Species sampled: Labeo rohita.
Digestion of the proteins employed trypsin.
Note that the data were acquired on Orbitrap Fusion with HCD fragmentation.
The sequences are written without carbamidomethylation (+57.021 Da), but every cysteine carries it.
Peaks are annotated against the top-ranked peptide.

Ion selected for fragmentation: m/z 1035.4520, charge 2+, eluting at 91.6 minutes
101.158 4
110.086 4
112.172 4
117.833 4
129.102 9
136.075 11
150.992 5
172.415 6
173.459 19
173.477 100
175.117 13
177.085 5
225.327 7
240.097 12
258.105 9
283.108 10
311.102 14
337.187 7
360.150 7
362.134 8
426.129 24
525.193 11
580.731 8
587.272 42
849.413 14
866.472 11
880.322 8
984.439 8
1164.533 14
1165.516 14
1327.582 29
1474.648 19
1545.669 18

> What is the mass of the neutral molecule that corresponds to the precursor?
Applying (m/z − 1.00728) × 2 yields 2068.889 Da.

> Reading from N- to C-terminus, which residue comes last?
The residue is arginine (R).

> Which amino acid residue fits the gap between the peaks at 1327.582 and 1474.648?
Gap of 147.066 observed, consistent with residue mass 147.068 for phenylalanine (F).

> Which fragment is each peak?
[(175.117, "y1"), (587.272, "y5"), (1327.582, "y10"), (1474.648, "y11"), (311.102, "b2"), (426.129, "b3"), (525.193, "b4"), (362.134, "b3-CH4SO"), (283.108, "a2"), (136.075, "immonium Y")]

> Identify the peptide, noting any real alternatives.
M(+15.99)YDVAFYEWYVPEGER
Assignment confidence: very high, 99%

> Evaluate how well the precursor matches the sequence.
The calculated m/z is 1035.4511, so the error is +0.9 ppm.

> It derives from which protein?
Glutathione S-transferase A-like protein (ROHU_008173, A0A498MC86), residues 113 to 128 (shared; other genes: 1).